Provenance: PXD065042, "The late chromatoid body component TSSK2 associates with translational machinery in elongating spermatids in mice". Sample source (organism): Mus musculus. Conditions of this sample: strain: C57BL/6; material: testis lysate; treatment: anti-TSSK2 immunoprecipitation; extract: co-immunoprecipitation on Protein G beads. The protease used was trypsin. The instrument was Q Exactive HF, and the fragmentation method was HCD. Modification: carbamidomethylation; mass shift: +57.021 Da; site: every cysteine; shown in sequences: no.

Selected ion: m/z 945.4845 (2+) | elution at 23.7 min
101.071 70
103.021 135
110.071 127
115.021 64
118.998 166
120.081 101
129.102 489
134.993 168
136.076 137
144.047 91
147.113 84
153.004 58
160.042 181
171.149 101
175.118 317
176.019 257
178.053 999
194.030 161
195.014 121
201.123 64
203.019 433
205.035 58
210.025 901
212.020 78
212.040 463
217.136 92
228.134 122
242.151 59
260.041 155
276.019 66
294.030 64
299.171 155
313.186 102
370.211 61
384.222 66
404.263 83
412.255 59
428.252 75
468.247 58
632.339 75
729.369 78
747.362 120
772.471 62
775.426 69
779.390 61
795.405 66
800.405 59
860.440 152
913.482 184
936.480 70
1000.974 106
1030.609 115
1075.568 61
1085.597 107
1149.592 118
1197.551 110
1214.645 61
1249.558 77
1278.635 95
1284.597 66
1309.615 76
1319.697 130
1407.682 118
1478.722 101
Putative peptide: VAGALAEEGM[+15.9949]GLEEITKR
Certainty: 0.99
Alternative assignments: none found
Mods: oxidation on M10
Chemical formula: C79H136N22O29S
Mass error: -1.0 ppm
Share of listed intensity explained: 19%
Cleavages seen: 10 of 17
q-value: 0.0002
From protein: Triokinase/FMN cyclase (Tkfc, Q8VC30)
Species: Mus musculus
Peak annotations:
  175.118 y1
  228.134 b3
  299.171 b4
  404.263 y3
  412.255 b5
  775.426 y6
  860.440 y16++
  913.482 precursor-CH4SO++
  936.480 precursor-H2O++
  1085.597 y10-CH4SO
  1149.592 y10
  1214.645 y11-CH4SO
  1278.635 y11
  1407.682 y12
  1478.722 y13